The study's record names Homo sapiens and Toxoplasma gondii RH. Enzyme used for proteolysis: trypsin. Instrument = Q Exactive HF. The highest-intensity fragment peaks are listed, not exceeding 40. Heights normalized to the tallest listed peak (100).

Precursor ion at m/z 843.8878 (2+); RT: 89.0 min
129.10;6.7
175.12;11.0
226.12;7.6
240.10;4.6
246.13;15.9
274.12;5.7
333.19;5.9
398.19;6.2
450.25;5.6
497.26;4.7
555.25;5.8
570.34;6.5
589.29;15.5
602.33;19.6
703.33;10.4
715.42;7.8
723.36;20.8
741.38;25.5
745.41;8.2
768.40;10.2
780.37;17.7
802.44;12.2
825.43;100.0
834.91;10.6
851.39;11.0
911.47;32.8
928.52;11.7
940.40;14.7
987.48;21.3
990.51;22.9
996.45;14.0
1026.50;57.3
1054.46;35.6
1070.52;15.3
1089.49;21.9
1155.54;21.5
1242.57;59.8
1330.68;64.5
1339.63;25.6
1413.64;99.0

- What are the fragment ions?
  [(175.12, "y1 +R"), (450.25, "y3 +FQ"), (741.38, "y5 +QY"), (911.47, "y7 +AV"), (1026.50, "y8 +D"), (1155.54, "y9 +E"), (1242.57, "y10 +S"), (1413.64, "y12 +GN"), (274.12, "b2 +C[Carbamidomethyl]L"), (246.13, "a2")]

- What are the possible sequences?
  C[Carbamidomethyl]LGNSEDAVQYFQR
Conf.: 90%